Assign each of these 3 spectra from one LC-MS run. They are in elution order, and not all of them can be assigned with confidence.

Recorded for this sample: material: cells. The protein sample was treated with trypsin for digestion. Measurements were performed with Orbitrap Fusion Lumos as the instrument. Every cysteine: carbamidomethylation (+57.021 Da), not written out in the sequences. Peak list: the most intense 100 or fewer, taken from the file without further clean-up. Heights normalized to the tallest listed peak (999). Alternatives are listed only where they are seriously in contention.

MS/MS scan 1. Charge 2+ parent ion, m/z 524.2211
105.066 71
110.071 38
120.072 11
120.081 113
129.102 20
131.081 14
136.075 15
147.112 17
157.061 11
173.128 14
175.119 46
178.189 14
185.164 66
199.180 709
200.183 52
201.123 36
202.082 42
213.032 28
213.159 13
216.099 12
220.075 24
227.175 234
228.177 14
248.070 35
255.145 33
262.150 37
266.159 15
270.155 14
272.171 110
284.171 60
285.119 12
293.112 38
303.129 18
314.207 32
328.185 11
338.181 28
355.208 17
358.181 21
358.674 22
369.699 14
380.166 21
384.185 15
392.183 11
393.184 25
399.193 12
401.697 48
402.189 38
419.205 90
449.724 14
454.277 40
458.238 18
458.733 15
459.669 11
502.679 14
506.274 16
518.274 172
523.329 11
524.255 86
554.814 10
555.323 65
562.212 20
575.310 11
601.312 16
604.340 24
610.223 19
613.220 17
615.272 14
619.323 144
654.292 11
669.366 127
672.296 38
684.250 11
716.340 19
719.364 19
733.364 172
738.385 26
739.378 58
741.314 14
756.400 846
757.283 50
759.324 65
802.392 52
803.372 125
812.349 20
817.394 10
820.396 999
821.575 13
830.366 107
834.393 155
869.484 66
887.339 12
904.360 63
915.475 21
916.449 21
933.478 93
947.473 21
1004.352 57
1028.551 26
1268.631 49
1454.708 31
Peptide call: no confident match
Precursor neutral mass: 1046.428 Da

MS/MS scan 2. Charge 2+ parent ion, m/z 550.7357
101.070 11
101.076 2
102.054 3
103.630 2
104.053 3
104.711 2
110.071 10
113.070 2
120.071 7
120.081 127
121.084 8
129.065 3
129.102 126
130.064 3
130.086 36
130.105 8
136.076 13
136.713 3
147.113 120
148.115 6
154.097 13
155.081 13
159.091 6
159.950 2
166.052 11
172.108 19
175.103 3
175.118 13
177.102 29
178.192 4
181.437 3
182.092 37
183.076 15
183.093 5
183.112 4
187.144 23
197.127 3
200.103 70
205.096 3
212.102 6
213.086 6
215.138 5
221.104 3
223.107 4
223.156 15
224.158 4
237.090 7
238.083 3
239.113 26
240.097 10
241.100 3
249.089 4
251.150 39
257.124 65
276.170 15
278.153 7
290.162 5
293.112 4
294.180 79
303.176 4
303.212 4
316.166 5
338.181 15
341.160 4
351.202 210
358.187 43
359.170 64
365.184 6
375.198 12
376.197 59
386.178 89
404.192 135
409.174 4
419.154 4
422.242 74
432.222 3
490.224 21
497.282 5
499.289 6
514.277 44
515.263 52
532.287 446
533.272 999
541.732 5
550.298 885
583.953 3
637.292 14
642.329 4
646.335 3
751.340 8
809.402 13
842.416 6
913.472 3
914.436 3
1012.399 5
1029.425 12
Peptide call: unknown
Precursor neutral mass: 1099.457 Da

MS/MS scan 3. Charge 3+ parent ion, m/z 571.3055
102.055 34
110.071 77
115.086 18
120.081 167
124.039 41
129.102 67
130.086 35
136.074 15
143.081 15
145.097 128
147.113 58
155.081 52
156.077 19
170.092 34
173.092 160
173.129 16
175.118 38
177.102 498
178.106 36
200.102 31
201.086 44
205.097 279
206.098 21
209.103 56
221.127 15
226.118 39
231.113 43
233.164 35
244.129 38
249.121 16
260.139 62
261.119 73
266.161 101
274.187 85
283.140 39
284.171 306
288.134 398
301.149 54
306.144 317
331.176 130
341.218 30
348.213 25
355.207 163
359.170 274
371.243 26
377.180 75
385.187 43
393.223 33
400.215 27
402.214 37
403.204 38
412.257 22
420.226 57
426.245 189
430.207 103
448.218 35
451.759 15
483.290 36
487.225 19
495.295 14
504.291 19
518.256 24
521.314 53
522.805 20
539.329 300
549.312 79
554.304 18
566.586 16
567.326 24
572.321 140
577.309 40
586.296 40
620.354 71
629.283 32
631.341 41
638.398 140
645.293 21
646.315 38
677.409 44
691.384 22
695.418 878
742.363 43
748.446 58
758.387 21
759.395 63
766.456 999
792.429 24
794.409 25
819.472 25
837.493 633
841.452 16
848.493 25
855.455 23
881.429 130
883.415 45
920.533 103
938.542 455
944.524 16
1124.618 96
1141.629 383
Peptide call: unknown
Precursor neutral mass: 1710.895 Da
Seems to contain ions of: GFTAAGVLAAHK, 2+, precursor 571.82. Ions: y1 147.113, b2 205.097, y2 284.171, b3 306.144, y3 355.207, b4 377.180, y4 426.245, b5 448.218, y5 539.329, y6 638.398, y7 695.418, y8 766.456, y9 837.493, y10 938.542